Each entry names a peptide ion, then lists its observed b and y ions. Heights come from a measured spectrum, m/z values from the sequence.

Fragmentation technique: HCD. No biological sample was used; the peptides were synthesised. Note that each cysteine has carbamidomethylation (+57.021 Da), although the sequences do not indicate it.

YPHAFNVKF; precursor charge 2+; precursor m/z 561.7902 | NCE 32
166.0863,250 = y1
261.1234,147 = b2
294.1812,426 = y2
398.1823,249 = b3
431.7321,1000 = y7²⁺
469.2194,103 = b4
480.2585,345 = y8²⁺
507.2926,97 = y4
616.2878,105 = b5
654.3610,180 = y5
725.3981,291 = y6
730.3307,331 = b6
829.3992,421 = b7
862.4570,280 = y7
959.5098,89 = y8

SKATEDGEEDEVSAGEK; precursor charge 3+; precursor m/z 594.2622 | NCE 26
147.1128,48 = y1
216.1343,147 = b2
246.1266,22 = y5²⁺
276.1554,21 = y2
287.1714,30 = b3
295.6609,50 = y6²⁺
316.6479,18 = b6²⁺
333.1768,161 = y3
360.1821,13 = y7²⁺
388.2191,80 = b4
404.2140,171 = y4
409.6800,91 = b8²⁺
417.6956,61 = y8²⁺
474.2013,76 = b9²⁺
482.2169,47 = y9²⁺
491.2460,1000 = y5
517.2617,110 = b5
531.7147,153 = b10²⁺
575.2490,11 = y11²⁺
590.3144,653 = y6
596.2360,161 = b11²⁺
632.2886,149 = b6
632.7624,14 = y12²⁺
645.7703,38 = b12²⁺
689.3101,123 = b7
697.2837,6 = y13²⁺
719.3570,291 = y7
747.8076,4 = y14²⁺
783.3261,27 = y15²⁺
818.3527,333 = b8
834.3840,485 = y8
947.3953,140 = b9
963.4266,216 = y9
1062.4222,130 = b10
1092.4691,5 = y10
1149.4906,5 = y11
1191.4647,163 = b11
1264.5176,4 = y12
1290.5332,4 = b12

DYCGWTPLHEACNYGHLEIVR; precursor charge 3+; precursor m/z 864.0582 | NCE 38
175.1190,717 = y1
274.1874,174 = y2
279.0975,453 = b2
383.7321,176 = y6²⁺
387.2714,386 = y3
439.1282,297 = b3
496.1497,128 = b4
516.3140,416 = y4
629.3981,647 = y5
666.3299,161 = y11²⁺
682.2290,72 = b5
766.4570,322 = y6
799.3806,660 = y13²⁺
823.4785,828 = y7
904.4490,340 = y15²⁺
954.9729,94 = y16²⁺
986.5418,370 = y8
1076.5233,79 = y18²⁺
1100.5847,364 = y9
1260.6154,497 = y10
1331.6525,1000 = y11
1460.6951,742 = y12
1597.7540,254 = y13

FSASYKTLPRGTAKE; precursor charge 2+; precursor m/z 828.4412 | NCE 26
235.1077,70 = b2
550.8248,63 = y10²⁺
556.2402,92 = b5
632.3564,90 = y11²⁺
675.8724,239 = y12²⁺
684.3351,130 = b6
690.8671,55 = b13²⁺
711.3910,198 = y13²⁺
754.9070,1000 = y14²⁺
754.9146,1000 = b14²⁺
758.4155,402 = y7
785.3828,107 = b7
871.4996,191 = y8
898.4669,151 = b8
972.5472,611 = y9
1100.6422,328 = y10
1263.7056,143 = y11

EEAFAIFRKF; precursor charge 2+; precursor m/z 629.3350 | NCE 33
166.0863,86 = y1
259.0925,399 = b2
294.1812,60 = y2
330.1296,282 = b3
355.7210,31 = y5²⁺
391.2396,80 = y6²⁺
450.2823,133 = y3
464.7738,131 = y7²⁺
477.1980,39 = b4
500.2924,144 = y8²⁺
546.7955,48 = b9²⁺
548.2351,40 = b5
564.8137,42 = y9²⁺
597.3508,541 = y4
661.3192,11 = b6
710.4348,614 = y5
781.4719,1000 = y6
928.5403,496 = y7
999.5775,430 = y8
1092.5836,11 = b9
1128.6200,25 = y9

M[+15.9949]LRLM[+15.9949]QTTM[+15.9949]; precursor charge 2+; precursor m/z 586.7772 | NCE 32
166.0532,1000 = y1
261.1267,30 = b2
267.1009,519 = y2
339.1773,47 = b5²⁺
368.1486,52 = y3
403.2066,61 = b6²⁺
417.2278,80 = b3
453.7304,43 = b7²⁺
530.3119,62 = b4
677.3473,219 = b5
805.4059,213 = b6
906.4536,216 = b7
912.4277,23 = y7
1007.5012,217 = b8

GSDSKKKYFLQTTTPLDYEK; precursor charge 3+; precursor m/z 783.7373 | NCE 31
145.0608,94 = b2
147.1128,302 = y1
260.0877,72 = b3
276.1554,142 = y2
347.1198,85 = b4
382.6949,91 = y6²⁺
433.2187,39 = y7²⁺
439.2187,447 = y3
447.7376,47 = b8²⁺
475.2147,55 = b5
521.2719,95 = b9²⁺
554.2457,193 = y4
577.8138,354 = b10²⁺
603.3097,116 = b6
641.8431,262 = b11²⁺
667.3297,62 = y5
692.3670,159 = b12²⁺
728.3719,21 = y12²⁺
731.4046,70 = b7
742.8908,71 = b13²⁺
764.3825,1000 = y6
793.4147,136 = b14²⁺
865.4302,299 = y7
894.4680,90 = b8
898.4831,28 = b16²⁺
937.9985,34 = y15²⁺
955.9965,50 = b17²⁺
966.4778,317 = y8
1041.5364,92 = b9
1067.5255,442 = y9
1103.0756,38 = y18²⁺
1154.6205,79 = b10
1195.5841,86 = y10
1282.6790,32 = b11
1308.6682,31 = y11

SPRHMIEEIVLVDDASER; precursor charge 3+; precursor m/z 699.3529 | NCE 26
175.1190,71 = y1
304.1616,12 = y2
361.6920,26 = b6²⁺
391.1936,53 = y3
396.1801,19 = y7²⁺
426.2133,83 = b7²⁺
452.7222,19 = y8²⁺
462.2307,87 = y4
490.7346,777 = b8²⁺
502.2564,20 = y9²⁺
547.2766,1000 = b9²⁺
577.2576,138 = y5
596.8108,906 = b10²⁺
609.2926,20 = b5
653.3528,397 = b11²⁺
692.2845,460 = y6
702.8870,112 = b12²⁺
722.3766,49 = b6
760.4005,19 = b13²⁺
791.3530,643 = y7
817.9140,23 = b14²⁺
851.4193,23 = b7
853.4326,41 = b15²⁺
904.4371,667 = y8
980.4619,165 = b8
1003.5055,294 = y9
1093.5459,121 = b9
1116.5895,24 = y10
1192.6143,106 = b10

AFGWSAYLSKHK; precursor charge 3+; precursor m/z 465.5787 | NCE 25
147.1128,29 = y1
219.1128,131 = b2
250.1530,3 = y4²⁺
276.1343,22 = b3
284.1717,37 = y2
388.2267,12 = y6²⁺
412.2667,7 = y3
423.7452,16 = y7²⁺
462.2136,5 = b4
467.2613,108 = y8²⁺
499.2987,42 = y4
549.2456,5 = b5
560.3009,71 = y9²⁺
588.8116,1000 = y10²⁺
612.3828,46 = y5
662.3458,159 = y11²⁺
775.4461,54 = y6
846.4832,42 = y7
933.5153,79 = y8